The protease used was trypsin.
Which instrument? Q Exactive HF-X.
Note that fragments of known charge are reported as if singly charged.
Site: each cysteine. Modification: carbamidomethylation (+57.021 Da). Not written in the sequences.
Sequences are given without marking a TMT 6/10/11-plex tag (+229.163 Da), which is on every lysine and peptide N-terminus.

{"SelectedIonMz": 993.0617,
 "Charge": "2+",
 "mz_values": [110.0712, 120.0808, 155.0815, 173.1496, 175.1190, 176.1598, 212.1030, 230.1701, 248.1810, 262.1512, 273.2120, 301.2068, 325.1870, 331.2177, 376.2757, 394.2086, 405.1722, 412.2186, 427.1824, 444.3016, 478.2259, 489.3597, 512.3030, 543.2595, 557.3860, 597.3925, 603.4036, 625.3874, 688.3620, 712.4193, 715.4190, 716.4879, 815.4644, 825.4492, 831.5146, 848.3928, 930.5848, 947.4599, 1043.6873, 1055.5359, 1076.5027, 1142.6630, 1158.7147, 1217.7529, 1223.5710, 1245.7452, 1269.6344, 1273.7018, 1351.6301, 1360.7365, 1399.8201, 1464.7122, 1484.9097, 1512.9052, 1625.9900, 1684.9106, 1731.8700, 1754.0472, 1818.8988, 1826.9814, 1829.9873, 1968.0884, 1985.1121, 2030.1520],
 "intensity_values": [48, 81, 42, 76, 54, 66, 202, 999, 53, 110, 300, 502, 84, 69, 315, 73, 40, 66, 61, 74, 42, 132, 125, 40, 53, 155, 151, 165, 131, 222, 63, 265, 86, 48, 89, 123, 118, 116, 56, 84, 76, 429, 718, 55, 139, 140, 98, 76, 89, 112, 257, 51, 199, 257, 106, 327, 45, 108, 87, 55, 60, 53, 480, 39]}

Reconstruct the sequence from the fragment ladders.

The precursor is at m/z 993.0617, its charge is 2+, and its neutral mass is 1984.109 Da.

Start at 19.018 (water plus a proton) and follow the y series from the C-terminus:
y1 376.2757: +357.2579 = K(+229.16)
y2 489.3597: +113.0840 = L/I
y3 603.4036: +114.0439 = N
y4 716.4879: +113.0843 = L/I
y5 831.5146: +115.0267 = D
y6 930.5848: +99.0702 = V
y8 1142.6630: +212.0782 = maybe D + P; order not shown
y9 1273.7018: +131.0388 = M
y10 1360.7365: +87.0347 = S
y(n) 1684.9106: +324.1741 = an unresolved gap
MH+ minus the last y ion: 300.21 = A with the terminal +229.16

b series, N-terminal residue first, counted from a proton (1.007):
b1 301.2068: +300.1995 = A with the terminal +229.16
b3 512.3030: +211.0962 = maybe N + P; order not shown
b4 625.3874: +113.0844 = L/I
b5 712.4193: +87.0319 = S
b(n) 1055.5359: +343.1166 = an unresolved gap
b(n) 1269.6344: +214.0985 = maybe D + V; order not shown

So far the sequence reads A<211.0962>LSM<212.0782>VDLNLK, with masses in place of the unread parts. L is written for L/I.

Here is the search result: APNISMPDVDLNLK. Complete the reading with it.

- PN: calculated 211.096, observed 211.0962
- PD: calculated 212.080, observed 212.0782
The whole peptide comes to 1984.107 Da, against 1984.109 measured.

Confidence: 99%
Ions assigned: cleaved tag = 230.1701; b1 = 301.2068; prec = 1985.1121; y8 = 1142.6630; y13 = 1684.9106; y1 = 376.2757; a1 = 273.2120; y4 = 716.4879; b5 = 712.4193; b4 = 625.3874; a4 = 597.3925; y3 = 603.4036; y2 = 489.3597; b3 = 512.3030; y6 = 930.5848; y10 = 1360.7365; b10 = 1269.6344; y5 = 831.5146; b8 = 1055.5359; int(PNI) = 325.1870; y9 = 1273.7018; int(PNIS) = 412.2186; int(PDVD) = 427.1824; b6-H2O = 825.4492; int(PNISM) = 543.2595